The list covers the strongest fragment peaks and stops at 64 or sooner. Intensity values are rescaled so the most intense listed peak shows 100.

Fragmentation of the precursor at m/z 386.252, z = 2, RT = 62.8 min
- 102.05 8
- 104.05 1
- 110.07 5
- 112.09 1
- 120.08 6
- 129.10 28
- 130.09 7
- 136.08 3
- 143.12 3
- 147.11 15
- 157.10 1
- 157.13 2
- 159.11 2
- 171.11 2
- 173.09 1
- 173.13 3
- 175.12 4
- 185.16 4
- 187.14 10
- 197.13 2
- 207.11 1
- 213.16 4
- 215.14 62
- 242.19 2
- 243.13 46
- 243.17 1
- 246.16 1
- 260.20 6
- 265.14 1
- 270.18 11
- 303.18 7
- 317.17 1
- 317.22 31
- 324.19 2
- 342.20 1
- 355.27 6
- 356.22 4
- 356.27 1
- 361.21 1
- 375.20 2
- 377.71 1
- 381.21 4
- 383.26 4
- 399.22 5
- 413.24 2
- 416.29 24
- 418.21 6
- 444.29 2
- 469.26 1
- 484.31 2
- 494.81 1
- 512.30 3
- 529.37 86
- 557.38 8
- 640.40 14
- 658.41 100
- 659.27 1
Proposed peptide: IELVGIK
Certainty: low
Other contenders: IELVGLK [low]
I/L variants: identical fragment masses.
Labelled peaks for the first candidate: 658.41 is y6; 529.37 is y5; 215.14 is a2; 243.13 is b2; 317.22 is y3; 129.10 is y1-H2O; 416.29 is y4; 147.11 is y1; 640.40 is y6-H2O; 270.18 is int LVG; 102.05 is imm. E; 130.09 is y1-NH3; 260.20 is y2; 399.22 is int ELVG; 356.22 is b3; 185.16 is int LV-CO; 213.16 is int LV; 383.26 is int LVGI; 143.12 is int GI-CO; 512.30 is b5; 484.31 is a5; 171.11 is int GI; 324.19 is int ELV-H2O; 242.19 is y2-H2O; 342.20 is int ELV; 157.10 is int VG

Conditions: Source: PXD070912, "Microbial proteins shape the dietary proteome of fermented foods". The sample: material: tempeh; extract: SDS lysate, S-Trap tryptic peptides. The proteins underwent trypsin digestion. Note that the data were acquired on Orbitrap Exploris 480 with HCD fragmentation.